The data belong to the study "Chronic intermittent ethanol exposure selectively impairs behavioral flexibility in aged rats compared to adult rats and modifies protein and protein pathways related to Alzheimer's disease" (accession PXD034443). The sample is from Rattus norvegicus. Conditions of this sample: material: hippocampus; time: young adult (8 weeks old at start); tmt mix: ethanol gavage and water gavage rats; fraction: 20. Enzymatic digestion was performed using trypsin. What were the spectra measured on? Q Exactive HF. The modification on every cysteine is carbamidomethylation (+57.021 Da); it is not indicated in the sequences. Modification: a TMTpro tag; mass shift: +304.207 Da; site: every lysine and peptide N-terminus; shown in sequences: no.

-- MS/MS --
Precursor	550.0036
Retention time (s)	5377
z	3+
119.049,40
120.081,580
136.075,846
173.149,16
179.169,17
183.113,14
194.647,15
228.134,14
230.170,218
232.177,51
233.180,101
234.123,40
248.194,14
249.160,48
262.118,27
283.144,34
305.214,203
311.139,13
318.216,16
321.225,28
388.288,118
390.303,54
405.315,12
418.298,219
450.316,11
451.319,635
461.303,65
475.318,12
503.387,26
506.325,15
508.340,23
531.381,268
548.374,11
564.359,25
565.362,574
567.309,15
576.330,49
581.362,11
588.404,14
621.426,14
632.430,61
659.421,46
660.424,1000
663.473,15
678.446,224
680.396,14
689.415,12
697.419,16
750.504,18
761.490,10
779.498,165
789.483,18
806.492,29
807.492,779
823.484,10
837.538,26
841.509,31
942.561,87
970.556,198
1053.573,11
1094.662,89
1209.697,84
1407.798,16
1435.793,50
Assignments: 451.319 y1 +K, 565.362 y2 +N, 678.446 y3 +L, 841.509 y4 +Y, 418.298 b1 +L, 531.381 b2 +I, 660.424 b3 +E, 807.492 b4 +F, 970.556 b5 +Y, 789.483 b4-H2O, 390.303 a1, 503.387 a2, 632.430 a3, 779.498 a4, 942.561 a5, 228.134 LN internal, 283.144 FY-CO internal, 311.139 FY internal, 120.081 Imm-F, 136.075 Imm-Y, 305.214 intact tag
Rank 1: LIEFYLNK, 99%
PTMs: only the fixed ones
Monoisotopic mass: 1646.9893 Da
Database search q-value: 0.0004
Observed mass: 1646.989 Da